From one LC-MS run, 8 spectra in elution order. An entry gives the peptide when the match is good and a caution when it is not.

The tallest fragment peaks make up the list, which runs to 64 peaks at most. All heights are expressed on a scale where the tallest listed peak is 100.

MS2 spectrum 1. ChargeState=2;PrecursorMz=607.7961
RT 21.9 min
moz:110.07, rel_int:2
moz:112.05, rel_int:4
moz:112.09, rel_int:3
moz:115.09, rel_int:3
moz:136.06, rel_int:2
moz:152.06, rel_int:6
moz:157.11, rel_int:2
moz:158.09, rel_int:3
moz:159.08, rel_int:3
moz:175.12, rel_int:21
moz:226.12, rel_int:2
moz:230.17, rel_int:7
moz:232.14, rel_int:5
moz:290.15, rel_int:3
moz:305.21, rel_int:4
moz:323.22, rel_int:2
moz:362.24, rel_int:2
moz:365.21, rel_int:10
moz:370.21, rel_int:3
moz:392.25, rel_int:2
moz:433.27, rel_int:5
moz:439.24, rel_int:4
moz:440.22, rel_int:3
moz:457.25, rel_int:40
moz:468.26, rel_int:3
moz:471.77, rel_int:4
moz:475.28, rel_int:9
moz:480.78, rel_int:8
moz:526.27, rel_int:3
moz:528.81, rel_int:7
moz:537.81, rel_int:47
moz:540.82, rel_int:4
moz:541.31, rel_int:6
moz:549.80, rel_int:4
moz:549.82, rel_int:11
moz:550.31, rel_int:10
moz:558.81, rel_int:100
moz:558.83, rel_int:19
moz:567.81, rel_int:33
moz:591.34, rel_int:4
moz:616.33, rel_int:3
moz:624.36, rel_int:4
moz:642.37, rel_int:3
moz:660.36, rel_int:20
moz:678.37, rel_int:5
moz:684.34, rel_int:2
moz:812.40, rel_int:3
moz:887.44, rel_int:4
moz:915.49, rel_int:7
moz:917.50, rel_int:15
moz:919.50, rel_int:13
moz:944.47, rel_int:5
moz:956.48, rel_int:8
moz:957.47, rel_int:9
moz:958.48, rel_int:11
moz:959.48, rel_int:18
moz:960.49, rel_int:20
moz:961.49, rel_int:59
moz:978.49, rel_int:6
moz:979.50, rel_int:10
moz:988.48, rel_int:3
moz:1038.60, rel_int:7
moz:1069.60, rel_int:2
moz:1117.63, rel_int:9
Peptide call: (+304.21)-GASAS(+79.97)PQGR
P(correct): 0.99
PTMs: a TMTpro tag on the N-terminus and phosphorylation on S5; Monoisotopic mass: 1213.5777 Da; Precursor mass error: -0.0 ppm; Cleavages seen: 6 of 8; Taxon: Mus musculus
Fragment matches: 558.81 is precursor-H3PO4++, 457.25 is y4+, 175.12 is y1+, 660.36 is b5-H3PO4+, 433.27 is b2+, 232.14 is y2+, 591.34 is b4+, 305.21 is intact tag, 439.24 is y4-H2O+, 112.09 is Imm-R-NH3, 440.22 is y4-NH3+, 526.27 is y5-H3PO4+, 158.09 is y1-NH3+, 157.11 is y1-H2O+, 362.24 is b1+, 684.34 is y7-H3PO4+

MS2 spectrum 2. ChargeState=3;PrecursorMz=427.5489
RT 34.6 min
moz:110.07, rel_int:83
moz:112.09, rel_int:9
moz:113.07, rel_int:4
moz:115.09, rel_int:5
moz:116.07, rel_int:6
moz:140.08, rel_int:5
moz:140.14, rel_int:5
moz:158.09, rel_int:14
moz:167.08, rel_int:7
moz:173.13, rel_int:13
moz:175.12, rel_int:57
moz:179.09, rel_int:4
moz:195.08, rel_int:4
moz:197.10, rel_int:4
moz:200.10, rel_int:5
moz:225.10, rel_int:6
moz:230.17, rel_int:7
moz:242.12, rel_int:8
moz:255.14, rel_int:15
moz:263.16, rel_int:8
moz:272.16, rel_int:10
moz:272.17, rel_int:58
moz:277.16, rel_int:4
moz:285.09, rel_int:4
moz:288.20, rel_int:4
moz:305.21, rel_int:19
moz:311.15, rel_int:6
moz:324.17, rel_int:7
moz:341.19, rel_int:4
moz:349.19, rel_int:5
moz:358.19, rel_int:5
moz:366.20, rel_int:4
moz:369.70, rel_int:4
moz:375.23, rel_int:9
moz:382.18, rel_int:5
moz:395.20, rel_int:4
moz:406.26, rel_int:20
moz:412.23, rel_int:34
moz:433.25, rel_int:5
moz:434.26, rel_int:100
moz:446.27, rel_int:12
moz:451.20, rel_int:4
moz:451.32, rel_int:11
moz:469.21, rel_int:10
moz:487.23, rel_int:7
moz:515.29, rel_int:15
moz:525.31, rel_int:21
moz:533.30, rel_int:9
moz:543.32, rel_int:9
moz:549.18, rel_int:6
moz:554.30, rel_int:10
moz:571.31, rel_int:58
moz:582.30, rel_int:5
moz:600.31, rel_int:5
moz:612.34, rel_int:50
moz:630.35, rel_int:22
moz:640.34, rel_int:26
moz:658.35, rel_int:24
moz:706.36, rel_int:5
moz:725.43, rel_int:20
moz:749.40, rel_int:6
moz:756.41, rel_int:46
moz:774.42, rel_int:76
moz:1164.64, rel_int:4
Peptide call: (+304.21)-EHSLAS(+79.97)PR
P(correct): 0.99
PTMs: a TMTpro tag on the N-terminus and phosphorylation on S6; Monoisotopic mass: 1279.6247 Da; Precursor mass error: +0.2 ppm; Cleavages seen: 5 of 7
Fragment matches: 434.26 is b1+, 110.07 is Imm-H, 272.17 is y2+, 571.31 is b2+, 175.12 is y1+, 612.34 is y6-H3PO4+, 412.23 is y4-H3PO4+, 640.34 is b3-H2O+, 658.35 is b3+, 630.35 is a3+, 525.31 is y5-H3PO4+, 406.26 is a1+, 305.21 is intact tag, 255.14 is y2-NH3+, 158.09 is y1-NH3+, 543.32 is a2+, 112.09 is Imm-R-NH3, 263.16 is y5-H3PO4++, 749.40 is y7-H3PO4+, 225.10 is internal HS, 277.16 is b2-H2O++, 197.10 is internal HS-CO, 341.19 is y3-H3PO4+

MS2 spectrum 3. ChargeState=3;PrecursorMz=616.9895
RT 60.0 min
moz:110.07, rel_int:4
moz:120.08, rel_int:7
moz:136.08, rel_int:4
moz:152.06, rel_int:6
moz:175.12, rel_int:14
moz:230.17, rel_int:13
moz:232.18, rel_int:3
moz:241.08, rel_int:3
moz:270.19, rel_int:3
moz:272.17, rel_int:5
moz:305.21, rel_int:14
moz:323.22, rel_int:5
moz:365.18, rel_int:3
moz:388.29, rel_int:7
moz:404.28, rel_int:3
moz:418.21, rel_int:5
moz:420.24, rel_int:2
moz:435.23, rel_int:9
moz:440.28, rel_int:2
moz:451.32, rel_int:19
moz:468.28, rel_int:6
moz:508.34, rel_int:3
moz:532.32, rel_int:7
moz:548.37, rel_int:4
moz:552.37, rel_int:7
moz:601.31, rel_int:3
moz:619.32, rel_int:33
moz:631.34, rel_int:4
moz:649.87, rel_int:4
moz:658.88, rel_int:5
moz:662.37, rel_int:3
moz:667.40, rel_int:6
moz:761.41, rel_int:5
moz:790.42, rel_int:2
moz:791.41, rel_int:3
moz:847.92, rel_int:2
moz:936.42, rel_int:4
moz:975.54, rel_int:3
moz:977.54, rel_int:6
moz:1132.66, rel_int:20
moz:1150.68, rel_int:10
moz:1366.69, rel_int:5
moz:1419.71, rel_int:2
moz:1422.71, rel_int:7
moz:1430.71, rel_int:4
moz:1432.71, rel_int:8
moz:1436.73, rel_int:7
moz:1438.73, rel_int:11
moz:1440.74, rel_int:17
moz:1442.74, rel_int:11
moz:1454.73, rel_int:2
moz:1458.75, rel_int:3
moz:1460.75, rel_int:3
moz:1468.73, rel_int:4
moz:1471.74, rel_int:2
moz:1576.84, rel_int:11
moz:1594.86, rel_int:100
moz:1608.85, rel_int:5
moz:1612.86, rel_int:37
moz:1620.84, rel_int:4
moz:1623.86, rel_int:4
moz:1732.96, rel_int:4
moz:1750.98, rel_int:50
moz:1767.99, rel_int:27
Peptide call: (+304.21)-YYK(+304.21)S(+79.97)PSPYR
P(correct): 0.90
Alternative assignments: (+304.21)-YYK(+304.21)SPS(+79.97)PYR (0.05)
PTMs: a TMTpro tag on the N-terminus, a TMTpro tag on K3 and phosphorylation on S4; Monoisotopic mass: 1847.9468 Da; Precursor mass error: -0.1 ppm; Cleavages seen: 6 of 8; Taxon: Mus musculus
Fragment matches (top candidate): 619.32 is y5+, 1132.66 is b4-H3PO4+, 305.21 is intact tag, 175.12 is y1+, 435.23 is y3+, 532.32 is b3++, 468.28 is b1+, 418.21 is y3-NH3+, 658.88 is b6-H3PO4++, 631.34 is b2+, 136.08 is Imm-Y, 601.31 is y5-H2O+, 440.28 is a1+

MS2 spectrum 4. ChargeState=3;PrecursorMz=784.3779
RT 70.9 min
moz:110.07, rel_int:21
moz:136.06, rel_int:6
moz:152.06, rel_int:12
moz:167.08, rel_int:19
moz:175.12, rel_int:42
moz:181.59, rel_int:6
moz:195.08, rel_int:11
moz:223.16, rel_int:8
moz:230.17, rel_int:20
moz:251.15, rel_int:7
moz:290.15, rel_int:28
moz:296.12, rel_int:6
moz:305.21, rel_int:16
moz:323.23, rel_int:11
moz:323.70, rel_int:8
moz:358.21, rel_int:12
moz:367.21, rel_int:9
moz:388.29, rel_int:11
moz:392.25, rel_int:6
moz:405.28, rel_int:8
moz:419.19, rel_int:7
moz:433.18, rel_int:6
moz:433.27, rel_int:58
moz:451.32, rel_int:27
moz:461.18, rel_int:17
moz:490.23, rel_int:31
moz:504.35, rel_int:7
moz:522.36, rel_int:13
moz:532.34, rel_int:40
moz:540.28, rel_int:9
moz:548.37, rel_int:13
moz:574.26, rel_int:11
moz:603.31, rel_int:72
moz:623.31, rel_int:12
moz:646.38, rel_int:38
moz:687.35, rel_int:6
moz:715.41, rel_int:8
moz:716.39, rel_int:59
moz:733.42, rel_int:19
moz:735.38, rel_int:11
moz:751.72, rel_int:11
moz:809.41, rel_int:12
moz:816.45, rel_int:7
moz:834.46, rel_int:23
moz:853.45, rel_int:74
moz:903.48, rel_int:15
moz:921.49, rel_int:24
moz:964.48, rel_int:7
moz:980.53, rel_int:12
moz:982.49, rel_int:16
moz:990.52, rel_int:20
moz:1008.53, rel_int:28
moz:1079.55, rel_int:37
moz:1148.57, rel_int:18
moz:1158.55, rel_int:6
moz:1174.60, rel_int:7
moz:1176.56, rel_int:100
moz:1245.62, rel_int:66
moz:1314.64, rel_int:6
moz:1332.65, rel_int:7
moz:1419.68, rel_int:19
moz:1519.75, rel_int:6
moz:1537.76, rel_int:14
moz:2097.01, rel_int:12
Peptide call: (+304.21)-QVNSTSSPS(+79.97)PEHLLAEDR
P(correct): 0.99
PTMs: a TMTpro tag on the N-terminus and phosphorylation on S9; Monoisotopic mass: 2350.1127 Da; Precursor mass error: -0.3 ppm; Cleavages seen: 16 of 17; Taxon: Mus musculus
Fragment matches: 853.45 is y7+, 603.31 is y5+, 1245.62 is y11-H3PO4+, 716.39 is y6+, 433.27 is b1+, 175.12 is y1+, 532.34 is b2+, 646.38 is b3+, 1079.55 is y9+, 490.23 is y4+, 290.15 is y2+, 1008.53 is b7+, 921.49 is b6+, 834.46 is b5+, 110.07 is Imm-H, 990.52 is b7-H2O+, 733.42 is b4+, 1419.68 is y13-H3PO4+, 1148.57 is y10-H3PO4+, 982.49 is y8+, 305.21 is intact tag, 903.48 is b6-H2O+, 1537.76 is b12-H3PO4+, 980.53 is a7+, 623.31 is y11-H3PO4++, 751.72 is precursor-H3PO4+++, 540.28 is y9++, 715.41 is b4-H2O+, 223.16 is internal HL-CO, 405.28 is a1+, 251.15 is internal HL, 816.45 is b5-H2O+, 1174.60 is b9-H3PO4+, 1332.65 is y12-H3PO4+, 419.19 is y3+, 504.35 is a2+, 964.48 is y8-H2O+

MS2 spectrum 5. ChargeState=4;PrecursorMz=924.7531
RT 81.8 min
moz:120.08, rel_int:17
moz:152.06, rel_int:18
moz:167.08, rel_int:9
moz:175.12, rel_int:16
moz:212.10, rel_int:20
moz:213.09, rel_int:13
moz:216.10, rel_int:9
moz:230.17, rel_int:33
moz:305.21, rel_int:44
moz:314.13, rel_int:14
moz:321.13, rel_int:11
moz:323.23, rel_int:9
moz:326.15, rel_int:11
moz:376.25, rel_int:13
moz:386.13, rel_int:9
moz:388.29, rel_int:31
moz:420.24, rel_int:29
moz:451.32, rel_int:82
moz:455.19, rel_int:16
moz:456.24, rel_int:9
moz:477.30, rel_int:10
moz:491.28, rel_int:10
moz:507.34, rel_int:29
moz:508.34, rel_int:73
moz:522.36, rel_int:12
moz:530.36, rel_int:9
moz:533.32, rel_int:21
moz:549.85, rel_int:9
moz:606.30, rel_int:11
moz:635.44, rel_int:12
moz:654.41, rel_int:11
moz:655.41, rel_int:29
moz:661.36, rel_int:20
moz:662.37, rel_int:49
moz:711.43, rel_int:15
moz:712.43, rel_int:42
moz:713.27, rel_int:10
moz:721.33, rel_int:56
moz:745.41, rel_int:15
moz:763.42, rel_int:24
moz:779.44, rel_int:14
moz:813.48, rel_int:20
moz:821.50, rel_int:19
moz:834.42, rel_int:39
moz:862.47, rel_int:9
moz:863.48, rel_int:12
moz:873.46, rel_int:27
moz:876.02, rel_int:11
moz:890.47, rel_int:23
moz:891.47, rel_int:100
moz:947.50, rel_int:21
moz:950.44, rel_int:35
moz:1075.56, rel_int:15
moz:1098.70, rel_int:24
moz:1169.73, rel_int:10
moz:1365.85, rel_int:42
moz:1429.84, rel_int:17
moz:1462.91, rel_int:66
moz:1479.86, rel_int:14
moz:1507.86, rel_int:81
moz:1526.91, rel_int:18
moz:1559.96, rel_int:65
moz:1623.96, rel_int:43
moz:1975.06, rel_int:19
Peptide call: (+304.21)-ADDDIIQK(+304.21)PAETS(+79.97)PPPVAPK(+304.21)PM(+15.99)TLR
P(correct): 0.80
Alternative assignments: (+304.21)-ADDDIIQK(+304.21)PAET(+79.97)SPPPVAPK(+304.21)PM(+15.99)TLR (0.20)
Taxon: Mus musculus
Fragment matches (top candidate): 1507.86 is b8+, 1462.91 is y11-CH4SO+, 1559.96 is y12-CH4SO+, 721.33 is b4+, 305.21 is intact tag, 1623.96 is y12+, 1365.85 is y10-CH4SO+, 834.42 is b5+, 1098.70 is y7-CH4SO+, 533.32 is y6++, 947.50 is b6+, 1975.06 is b13-H3PO4+, 1526.91 is y11+, 1429.84 is y10+, 175.12 is y1+, 1075.56 is b7+, 1479.86 is a8+, 376.25 is b1+, 606.30 is b3+, 1169.73 is y8-CH4SO+, 491.28 is b2+

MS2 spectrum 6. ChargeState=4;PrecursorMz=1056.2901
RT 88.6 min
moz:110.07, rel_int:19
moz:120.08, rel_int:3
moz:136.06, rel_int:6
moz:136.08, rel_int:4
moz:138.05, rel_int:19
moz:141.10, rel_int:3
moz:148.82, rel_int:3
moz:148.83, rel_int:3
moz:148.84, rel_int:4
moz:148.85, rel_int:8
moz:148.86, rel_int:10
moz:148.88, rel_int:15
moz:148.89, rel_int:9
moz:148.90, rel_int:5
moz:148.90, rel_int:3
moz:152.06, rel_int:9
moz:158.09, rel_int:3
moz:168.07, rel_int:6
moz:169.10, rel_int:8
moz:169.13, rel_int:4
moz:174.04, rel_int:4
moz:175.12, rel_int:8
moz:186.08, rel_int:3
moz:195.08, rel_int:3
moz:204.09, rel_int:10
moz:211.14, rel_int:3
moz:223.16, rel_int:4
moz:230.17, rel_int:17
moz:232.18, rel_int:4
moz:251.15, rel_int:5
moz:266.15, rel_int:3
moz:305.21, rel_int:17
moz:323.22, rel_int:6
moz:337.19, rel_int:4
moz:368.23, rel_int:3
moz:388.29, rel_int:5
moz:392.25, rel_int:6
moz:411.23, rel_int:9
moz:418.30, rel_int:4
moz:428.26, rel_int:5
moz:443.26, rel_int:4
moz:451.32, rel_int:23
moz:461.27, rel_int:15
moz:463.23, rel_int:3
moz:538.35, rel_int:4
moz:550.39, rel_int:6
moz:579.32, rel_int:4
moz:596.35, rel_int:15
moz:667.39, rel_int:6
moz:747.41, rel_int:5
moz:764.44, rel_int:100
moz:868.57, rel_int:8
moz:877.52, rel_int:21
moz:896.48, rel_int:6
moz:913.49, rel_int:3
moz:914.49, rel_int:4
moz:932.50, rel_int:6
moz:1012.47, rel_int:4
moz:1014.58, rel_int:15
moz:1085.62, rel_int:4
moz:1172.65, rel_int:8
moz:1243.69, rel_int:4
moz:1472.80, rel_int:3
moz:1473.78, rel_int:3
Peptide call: (+304.21)-SS(+79.97)PQLDPLRK(+304.21)S(+79.97)PTM(+15.99)EQAVQTASAHLPAPAPVGR
P(correct): 0.75
Alternative assignments: (+304.21)-SS(+79.97)PQLDPLRK(+304.21)SPT(+79.97)M(+15.99)EQAVQTASAHLPAPAPVGR (0.10)
Taxon: Mus musculus
Fragment matches (top candidate): 764.44 is y8+, 877.52 is y9+, 110.07 is Imm-H, 305.21 is intact tag, 461.27 is b2-H3PO4+, 1014.58 is y10+, 596.35 is y6+, 411.23 is y4-NH3+, 175.12 is y1+, 169.10 is internal PA, 1172.65 is y12+, 667.39 is y7+, 392.25 is b1+, 428.26 is y4+, 251.15 is internal HL, 747.41 is y8-NH3+, 579.32 is y6-NH3+, 1085.62 is y11+, 1243.69 is y13+, 223.16 is internal HL-CO, 337.19 is internal PAPA, 1012.47 is b6+, 914.49 is b6-H3PO4+, 141.10 is internal PA-CO, 1472.80 is y15+, 158.09 is y1-NH3+, 211.14 is internal PL, 266.15 is internal PAP

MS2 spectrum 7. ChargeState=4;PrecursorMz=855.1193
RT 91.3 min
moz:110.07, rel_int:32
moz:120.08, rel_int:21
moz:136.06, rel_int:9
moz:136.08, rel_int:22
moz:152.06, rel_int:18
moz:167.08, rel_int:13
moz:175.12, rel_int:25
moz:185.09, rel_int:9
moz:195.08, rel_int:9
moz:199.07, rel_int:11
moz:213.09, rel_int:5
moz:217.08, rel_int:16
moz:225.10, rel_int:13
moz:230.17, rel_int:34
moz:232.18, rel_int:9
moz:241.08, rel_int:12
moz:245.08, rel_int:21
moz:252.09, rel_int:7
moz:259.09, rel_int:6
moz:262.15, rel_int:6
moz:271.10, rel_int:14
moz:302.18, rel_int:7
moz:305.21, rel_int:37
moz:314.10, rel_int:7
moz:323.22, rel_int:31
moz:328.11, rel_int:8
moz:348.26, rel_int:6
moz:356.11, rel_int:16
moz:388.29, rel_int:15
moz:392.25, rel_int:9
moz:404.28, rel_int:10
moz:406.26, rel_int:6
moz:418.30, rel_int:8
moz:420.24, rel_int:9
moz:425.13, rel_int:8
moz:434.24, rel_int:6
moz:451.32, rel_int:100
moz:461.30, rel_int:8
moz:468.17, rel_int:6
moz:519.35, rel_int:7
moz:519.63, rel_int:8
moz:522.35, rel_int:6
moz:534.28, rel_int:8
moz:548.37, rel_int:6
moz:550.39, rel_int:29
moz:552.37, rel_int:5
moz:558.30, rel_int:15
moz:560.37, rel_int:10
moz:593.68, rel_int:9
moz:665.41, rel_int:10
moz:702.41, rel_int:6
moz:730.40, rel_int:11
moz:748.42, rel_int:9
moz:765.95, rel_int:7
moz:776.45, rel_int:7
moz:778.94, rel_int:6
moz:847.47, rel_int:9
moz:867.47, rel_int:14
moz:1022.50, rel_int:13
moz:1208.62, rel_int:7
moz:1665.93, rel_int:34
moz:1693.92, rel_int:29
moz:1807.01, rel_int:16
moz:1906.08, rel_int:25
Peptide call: (+304.21)-TISIDENM(+15.99)EPS(+79.97)PTGDFYPS(+79.97)PNSPAAGSR
P(correct): 0.15
Alternative assignments: (+304.21)-TIS(+79.97)IDENM(+15.99)EPSPTGDFYPS(+79.97)PNSPAAGSR (0.10); (+304.21)-TISIDENM(+15.99)EPSPTGDFY(+79.97)PS(+79.97)PNSPAAGSR (0.05); (+304.21)-TISIDENM(+15.99)EPS(+79.97)PTGDFYPSPNS(+79.97)PAAGSR (0.05)
Fragment matches (top candidate): 305.21 is intact tag, 175.12 is y1+, 136.08 is Imm-Y, 120.08 is Imm-F, 558.30 is y6+, 1022.50 is y11-H3PO4+, 519.35 is b2+, 406.26 is b1+, 262.15 is y2+

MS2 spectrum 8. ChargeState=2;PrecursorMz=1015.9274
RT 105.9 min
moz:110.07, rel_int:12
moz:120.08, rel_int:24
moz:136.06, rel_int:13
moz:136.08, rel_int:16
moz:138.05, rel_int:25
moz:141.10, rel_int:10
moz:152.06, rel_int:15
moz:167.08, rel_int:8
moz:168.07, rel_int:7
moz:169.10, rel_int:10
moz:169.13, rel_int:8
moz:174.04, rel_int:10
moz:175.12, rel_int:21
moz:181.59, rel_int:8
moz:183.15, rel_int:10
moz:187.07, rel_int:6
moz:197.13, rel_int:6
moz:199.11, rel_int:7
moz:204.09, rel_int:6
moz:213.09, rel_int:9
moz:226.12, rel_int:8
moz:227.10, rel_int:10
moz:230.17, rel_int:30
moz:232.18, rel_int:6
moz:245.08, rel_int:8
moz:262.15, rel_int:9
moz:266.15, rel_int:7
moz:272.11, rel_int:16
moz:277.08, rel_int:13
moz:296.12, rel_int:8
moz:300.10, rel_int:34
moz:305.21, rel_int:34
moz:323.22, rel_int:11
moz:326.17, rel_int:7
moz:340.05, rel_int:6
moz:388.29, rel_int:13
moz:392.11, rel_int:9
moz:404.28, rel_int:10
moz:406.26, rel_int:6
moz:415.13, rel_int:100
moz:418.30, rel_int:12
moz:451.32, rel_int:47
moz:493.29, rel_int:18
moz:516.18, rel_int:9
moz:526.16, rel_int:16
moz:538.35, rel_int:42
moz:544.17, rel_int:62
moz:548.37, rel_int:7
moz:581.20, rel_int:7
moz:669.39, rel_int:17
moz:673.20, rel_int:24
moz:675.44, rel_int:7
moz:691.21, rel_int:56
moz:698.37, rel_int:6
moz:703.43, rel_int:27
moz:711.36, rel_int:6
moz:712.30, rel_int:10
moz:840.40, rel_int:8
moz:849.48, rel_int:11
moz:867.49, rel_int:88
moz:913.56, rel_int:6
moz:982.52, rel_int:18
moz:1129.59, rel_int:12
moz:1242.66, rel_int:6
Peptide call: (+42.01)-MS(+79.97)GDEM(+15.99)IFDPTMSK(+304.21)
P(correct): 0.99
PTMs: acetylation on the N-terminus, phosphorylation on S2, oxidation on M6 and a TMTpro tag on K14; Monoisotopic mass: 2029.8409 Da; Precursor mass error: -0.3 ppm; Cleavages seen: 7 of 13; Taxon: Mus musculus
Fragment matches: 415.13 is b4-H3PO4+, 867.49 is y5+, 544.17 is b5-H3PO4+, 691.21 is b6-H3PO4+, 451.32 is y1+, 538.35 is y2+, 300.10 is b3-H3PO4+, 305.21 is intact tag, 120.08 is Imm-F, 982.52 is y6+, 669.39 is y3+, 277.08 is internal EM(+15.99), 1129.59 is y7+, 849.48 is y5-H2O+, 213.09 is internal DP, 392.11 is internal DEM(+15.99), 245.08 is internal DE, 199.11 is internal PT, 1242.66 is y8+, 340.05 is internal S(+79.97)GD

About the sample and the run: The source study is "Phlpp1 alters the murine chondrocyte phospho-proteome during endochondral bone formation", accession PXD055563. Species sampled: Mus musculus. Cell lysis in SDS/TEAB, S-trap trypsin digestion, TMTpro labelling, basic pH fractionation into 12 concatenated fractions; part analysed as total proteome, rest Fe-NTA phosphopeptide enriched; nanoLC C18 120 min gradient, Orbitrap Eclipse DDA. The sample: material: chondrocytes; extract: phosphopeptide enriched (Fe-NTA); fraction: 09. Digestion protease: trypsin.